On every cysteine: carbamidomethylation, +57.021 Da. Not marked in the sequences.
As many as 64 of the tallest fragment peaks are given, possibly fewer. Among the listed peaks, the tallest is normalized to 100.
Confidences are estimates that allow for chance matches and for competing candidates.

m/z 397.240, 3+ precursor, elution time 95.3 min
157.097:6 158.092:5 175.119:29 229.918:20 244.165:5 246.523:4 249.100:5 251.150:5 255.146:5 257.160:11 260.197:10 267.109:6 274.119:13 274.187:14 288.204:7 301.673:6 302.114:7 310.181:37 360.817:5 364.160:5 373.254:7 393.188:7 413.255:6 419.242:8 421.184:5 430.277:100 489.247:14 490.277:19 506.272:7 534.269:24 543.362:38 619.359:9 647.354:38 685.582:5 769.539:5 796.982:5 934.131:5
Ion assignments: internal GV 157.10 | y1-NH3 158.09 | y1 175.12 | internal EH-H2O 249.10 | internal HL 251.15 | y2-NH3 257.16 | internal EH 267.11 | y2 274.19 | internal PEH 364.16 | y3 373.25 | a4 393.19 | y4-NH3 413.26 | b4 421.18 | y4 430.28 | a5 506.27 | b5 534.27 | y5 543.36 | a6 619.36 | b6 647.35 | y7 769.54
Peptide: GPEHLLIGVVR (0.99)
Mods: none | Monoisotopic mass: 1188.6979 Da | Matched intensity: 65% | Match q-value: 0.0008 | Protein: ATP-dependent Clp protease (clpC, O67325) | Position in protein: 101-111 | Protein's organism: Aquifex aeolicus | Precursor neutral mass: 1188.698 Da | Order not shown by the fragments: G1-H4

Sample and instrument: The sample comes from Aquifex aeolicus. Sample conditions: strain: VF5; material: cells; medium: SME mineral medium with thiosulfate under H2/CO2; time: late exponential phase; extract: total protein extract (5% SDS), S-Trap digestion. The peptides come from proteins digested with trypsin. Mass spectrometer Q Exactive, fragmentation HCD.